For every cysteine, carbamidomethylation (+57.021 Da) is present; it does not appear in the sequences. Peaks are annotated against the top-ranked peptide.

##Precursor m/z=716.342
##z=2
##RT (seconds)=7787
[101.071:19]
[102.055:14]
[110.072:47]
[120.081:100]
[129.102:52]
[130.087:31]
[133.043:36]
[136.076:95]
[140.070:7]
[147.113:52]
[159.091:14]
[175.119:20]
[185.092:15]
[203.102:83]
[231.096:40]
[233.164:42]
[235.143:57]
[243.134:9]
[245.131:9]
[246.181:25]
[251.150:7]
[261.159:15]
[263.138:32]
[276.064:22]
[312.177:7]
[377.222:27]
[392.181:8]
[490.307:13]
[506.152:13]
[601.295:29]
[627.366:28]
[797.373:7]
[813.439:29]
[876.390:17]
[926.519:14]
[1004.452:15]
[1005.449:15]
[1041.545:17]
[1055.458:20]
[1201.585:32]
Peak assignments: y1 147.113 | y2 246.181 | y3 377.222 | y4 490.307 | y5 627.366 | y6 813.439 | y7 926.519 | y8 1041.545 | y9 1201.585 | y9^2 601.295 | b2 231.096 | b4 506.152 | b8 1055.458 | y1-18 129.102 | y1-17 130.087 | a2 203.102 | LM internal 245.131 | HL internal 251.150 | CD internal 276.064 | imm. E 102.055 | imm. H 110.072 | imm. C(cam) 133.043 | imm. W 159.091
Best match: TECDLWHLMVK (99%)
Share of listed intensity explained: 58%
Backbone bonds with an ion: 9 of 10
Protein's organism: Homo sapiens
Precursor neutral mass: 1430.669 Da
Residues whose order the peaks leave open: T1-E2

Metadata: The sample was obtained from Homo sapiens. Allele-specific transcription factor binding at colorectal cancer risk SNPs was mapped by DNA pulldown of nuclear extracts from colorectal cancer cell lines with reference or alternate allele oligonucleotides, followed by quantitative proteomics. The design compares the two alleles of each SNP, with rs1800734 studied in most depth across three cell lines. Proteolysis was carried out with trypsin. Note that fragmentation was by HCD.